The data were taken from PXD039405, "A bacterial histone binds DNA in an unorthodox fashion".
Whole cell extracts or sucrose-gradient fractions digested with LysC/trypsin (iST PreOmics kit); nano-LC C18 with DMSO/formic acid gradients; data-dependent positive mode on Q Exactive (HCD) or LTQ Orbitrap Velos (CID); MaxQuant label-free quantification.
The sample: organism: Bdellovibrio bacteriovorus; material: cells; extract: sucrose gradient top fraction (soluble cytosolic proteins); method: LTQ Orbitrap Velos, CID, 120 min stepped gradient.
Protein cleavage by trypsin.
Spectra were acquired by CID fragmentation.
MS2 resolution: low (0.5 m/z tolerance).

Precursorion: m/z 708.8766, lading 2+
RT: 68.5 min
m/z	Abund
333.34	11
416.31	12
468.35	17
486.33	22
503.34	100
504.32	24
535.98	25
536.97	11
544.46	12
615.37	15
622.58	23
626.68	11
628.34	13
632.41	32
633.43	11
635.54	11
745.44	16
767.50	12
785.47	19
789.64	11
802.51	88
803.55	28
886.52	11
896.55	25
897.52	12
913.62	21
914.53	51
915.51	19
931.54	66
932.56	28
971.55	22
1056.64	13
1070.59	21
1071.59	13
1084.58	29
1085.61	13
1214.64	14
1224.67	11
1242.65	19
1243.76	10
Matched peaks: {"333.34": "y3", "503.34": "y5", "632.41": "y6", "745.44": "y7", "802.51": "y8", "931.54": "y9", "544.46": "y10 2+", "486.33": "b4", "615.37": "b5", "785.47": "b7", "914.53": "b8", "971.55": "b9", "1084.58": "b10", "1242.65": "b12", "1070.59": "y10-NH3", "635.54": "y12-H2O 2+", "468.35": "b4-H2O", "767.50": "b7-H2O", "896.55": "b8-H2O", "1224.67": "b12-H2O", "886.52": "a8", "1056.64": "a10", "504.32": "y5 isotope", "633.43": "y6 isotope", "803.55": "y8 isotope", "915.51": "b8 isotope", "932.56": "y9 isotope", "1071.59": "y10-NH3 isotope", "1085.61": "b10 isotope", "1243.76": "b12 isotope"}
Candidate sequences: {"ETVREGLEGISAR": 0.99}
Protein's organism: Bdellovibrio bacteriovorus; Neutral mass: 1415.739 Da